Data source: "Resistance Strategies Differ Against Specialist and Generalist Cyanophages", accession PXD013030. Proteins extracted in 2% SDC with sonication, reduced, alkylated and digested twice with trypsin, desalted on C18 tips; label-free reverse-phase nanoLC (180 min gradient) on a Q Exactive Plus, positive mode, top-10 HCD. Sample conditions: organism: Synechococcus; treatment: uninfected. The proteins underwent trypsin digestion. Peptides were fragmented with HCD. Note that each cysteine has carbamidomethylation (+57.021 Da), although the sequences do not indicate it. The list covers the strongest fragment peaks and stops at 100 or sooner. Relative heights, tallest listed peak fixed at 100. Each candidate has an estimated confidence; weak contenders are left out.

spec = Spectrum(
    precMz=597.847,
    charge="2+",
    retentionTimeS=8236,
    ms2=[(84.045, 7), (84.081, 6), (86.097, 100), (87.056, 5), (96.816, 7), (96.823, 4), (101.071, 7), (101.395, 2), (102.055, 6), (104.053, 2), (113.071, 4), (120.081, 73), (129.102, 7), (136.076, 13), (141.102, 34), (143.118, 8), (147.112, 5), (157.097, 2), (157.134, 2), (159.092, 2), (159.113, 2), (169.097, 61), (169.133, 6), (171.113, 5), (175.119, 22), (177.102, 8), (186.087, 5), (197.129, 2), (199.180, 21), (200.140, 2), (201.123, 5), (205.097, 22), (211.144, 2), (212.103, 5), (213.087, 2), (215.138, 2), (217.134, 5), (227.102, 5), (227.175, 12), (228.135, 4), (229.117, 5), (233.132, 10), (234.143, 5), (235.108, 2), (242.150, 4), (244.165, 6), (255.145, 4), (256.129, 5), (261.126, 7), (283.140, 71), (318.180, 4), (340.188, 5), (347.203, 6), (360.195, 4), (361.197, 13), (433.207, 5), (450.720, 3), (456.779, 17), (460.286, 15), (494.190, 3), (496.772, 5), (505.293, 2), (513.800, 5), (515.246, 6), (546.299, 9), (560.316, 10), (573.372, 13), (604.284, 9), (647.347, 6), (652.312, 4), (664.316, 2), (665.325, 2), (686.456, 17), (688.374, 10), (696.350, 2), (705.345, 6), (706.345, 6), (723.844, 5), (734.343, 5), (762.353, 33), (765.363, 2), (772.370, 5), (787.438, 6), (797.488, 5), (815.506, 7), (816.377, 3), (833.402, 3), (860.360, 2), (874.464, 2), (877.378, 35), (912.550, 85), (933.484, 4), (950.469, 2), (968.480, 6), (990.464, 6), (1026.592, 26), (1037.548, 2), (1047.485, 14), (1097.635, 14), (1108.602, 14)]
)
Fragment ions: imm E-H2O at 84.045; imm L/I at 86.097; imm N at 87.056; imm E at 102.055; a2 at 141.102; b2 at 169.097; y1 at 175.119; internal-AN at 186.087; internal-LT-H2O at 197.129; internal-LI-CO at 199.180; internal-NP at 212.103; internal-LT at 215.138; internal-PE at 227.102; internal-LI at 227.175; a3 at 255.145; b3 at 283.140; internal-PEL at 340.188; y3 at 347.203; y8 2+ at 456.779; y4 at 460.286; y9 2+ at 513.800; y5 at 573.372; y6 at 686.456; y7-H2O at 797.488; y7 at 815.506; y8 at 912.550; y9 at 1026.592; y10 at 1097.635
Best hit: PANPELILTAR
Confidence in the match: very high
Modified residues: none
Formula: C53H91N15O16
Calculated monoisotopic mass: 1193.6768 Da
Bond coverage: 9 of 10
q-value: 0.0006
Observed mass: 1193.679 Da
Cleavage: one end was not made by the enzyme
Order taken from the database: T9-A10